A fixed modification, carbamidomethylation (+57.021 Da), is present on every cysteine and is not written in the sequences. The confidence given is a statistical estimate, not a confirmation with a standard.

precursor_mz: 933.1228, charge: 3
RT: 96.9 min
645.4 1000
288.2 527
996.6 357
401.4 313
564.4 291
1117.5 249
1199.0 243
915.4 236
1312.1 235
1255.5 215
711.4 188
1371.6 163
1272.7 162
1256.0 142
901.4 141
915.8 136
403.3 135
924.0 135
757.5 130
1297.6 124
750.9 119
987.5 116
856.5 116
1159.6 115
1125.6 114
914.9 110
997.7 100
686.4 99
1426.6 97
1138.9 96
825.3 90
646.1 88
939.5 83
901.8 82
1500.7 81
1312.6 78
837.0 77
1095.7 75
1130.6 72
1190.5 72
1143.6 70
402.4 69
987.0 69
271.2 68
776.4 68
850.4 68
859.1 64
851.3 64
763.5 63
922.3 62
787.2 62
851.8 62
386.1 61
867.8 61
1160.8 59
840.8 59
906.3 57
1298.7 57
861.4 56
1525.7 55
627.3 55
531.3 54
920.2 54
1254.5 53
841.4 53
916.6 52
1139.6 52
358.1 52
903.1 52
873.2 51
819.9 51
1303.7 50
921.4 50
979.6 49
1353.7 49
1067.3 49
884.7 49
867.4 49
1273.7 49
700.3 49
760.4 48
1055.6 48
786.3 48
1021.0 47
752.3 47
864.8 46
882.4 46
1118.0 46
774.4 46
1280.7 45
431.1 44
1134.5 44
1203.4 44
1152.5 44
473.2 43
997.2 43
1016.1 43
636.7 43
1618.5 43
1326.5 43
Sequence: EVEYPADKNIIVEGDEGNNFYIIR
Confidence: high
Modifications: none
Chemical formula: C125H189N31O42
Calculated monoisotopic mass: 2796.3606 Da
Error: -5.0 ppm
Bonds covered: 15 of 23
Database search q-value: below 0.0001
Source protein: Cyclic nucleotide-binding domain-containing protein (AB1Y20_006980, A0AB34J013)
Protein positions: 251-274
Precursor neutral mass: 2796.347 Da
Residues whose order the peaks leave open: E1-E3, P5-I10, G14-D15
Peak assignments: y2-NH3 = 271.2 | y2 = 288.2 | b3 = 358.1 | y3 = 401.4 | y3 M+1 = 402.4 | y4 = 564.4 | b12++ = 686.4 | y5 = 711.4 | b13++ = 750.9 | y13++ = 763.5 | b7-H2O = 786.3 | y14++ = 819.9 | b15++ = 837.0 | b16++ = 901.4 | b8-NH3 = 915.4 | y7 = 939.5 | b18++ = 987.0 | y8 = 996.6 | b20++ = 1117.5 | y9 = 1125.6 | y20++ = 1138.9 | b10 = 1159.6 | b21++ = 1199.0 | b22++ = 1256.0 | b11 = 1272.7 | b11 M+1 = 1273.7 | y11 = 1297.6 | y11 M+1 = 1298.7 | b23++ = 1312.1 | b12-H2O = 1353.7 | b12 = 1371.6 | y12 = 1426.6 | b13 = 1500.7 | y13 = 1525.7

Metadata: The sample material stems from Prymnesium parvum. Experimental condition: strain: 12B1; material: lyophilized cell pellet; extract: tryptic peptides (urea/SDS lysate). Digested with trypsin. Mass spectrometer: Orbitrap Fusion. Fragmentation method: CID. Fragments were measured at unit resolution, so match them within 0.5 m/z.